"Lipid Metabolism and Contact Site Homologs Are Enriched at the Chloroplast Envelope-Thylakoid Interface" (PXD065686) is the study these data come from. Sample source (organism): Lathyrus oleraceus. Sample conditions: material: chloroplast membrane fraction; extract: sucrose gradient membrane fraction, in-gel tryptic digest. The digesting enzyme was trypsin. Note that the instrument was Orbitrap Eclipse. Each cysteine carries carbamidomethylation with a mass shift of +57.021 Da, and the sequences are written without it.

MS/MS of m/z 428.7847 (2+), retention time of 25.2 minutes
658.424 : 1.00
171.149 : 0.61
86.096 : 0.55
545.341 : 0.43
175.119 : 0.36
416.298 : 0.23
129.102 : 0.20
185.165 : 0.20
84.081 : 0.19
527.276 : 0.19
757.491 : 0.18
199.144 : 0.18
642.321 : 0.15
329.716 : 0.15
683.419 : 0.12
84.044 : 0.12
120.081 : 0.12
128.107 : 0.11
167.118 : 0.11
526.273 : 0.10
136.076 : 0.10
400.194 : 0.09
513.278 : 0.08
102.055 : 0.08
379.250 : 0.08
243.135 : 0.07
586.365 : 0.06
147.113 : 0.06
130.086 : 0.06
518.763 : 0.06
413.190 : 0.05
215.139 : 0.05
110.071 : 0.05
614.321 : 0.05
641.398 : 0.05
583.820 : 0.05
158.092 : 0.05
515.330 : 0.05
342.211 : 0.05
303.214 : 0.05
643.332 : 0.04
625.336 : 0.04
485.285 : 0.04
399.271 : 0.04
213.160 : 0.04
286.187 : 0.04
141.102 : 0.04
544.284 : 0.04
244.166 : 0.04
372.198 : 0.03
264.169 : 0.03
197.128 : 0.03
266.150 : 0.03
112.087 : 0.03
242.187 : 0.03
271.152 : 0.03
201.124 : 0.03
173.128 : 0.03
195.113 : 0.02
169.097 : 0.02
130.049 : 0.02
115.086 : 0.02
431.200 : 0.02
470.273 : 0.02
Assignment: VVIELKR
Est. probability: 0.99
Other contenders: nothing close
Precursor mass error: +0.8 ppm
Share of listed intensity explained: 66%
Backbone bonds with an ion: 6 of 6
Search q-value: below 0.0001
Neutral mass: 855.555 Da
Residues the ladder does not order: none
Labelled peaks: {"imm(E-H2O)": 84.044, "imm(K-NH3)": 84.081, "imm(L/I)": 86.096, "imm(E)": 102.055, "imm(R-NH3)": 112.087, "y1-NH3": 158.092, "a2": 171.149, "y1": 175.119, "internal VI-CO": 185.165, "b2": 199.144, "internal VI": 213.160, "internal IE-CO": 215.139, "internal LK": 242.187, "internal IE": 243.135, "y4-H2O++": 264.169, "y2-NH3": 286.187, "y2": 303.214, "y5++": 329.716, "y6++": 379.250, "y3-NH3": 399.271, "y3": 416.298, "y4": 545.341, "y5-NH3": 641.398, "y5": 658.424, "y6": 757.491}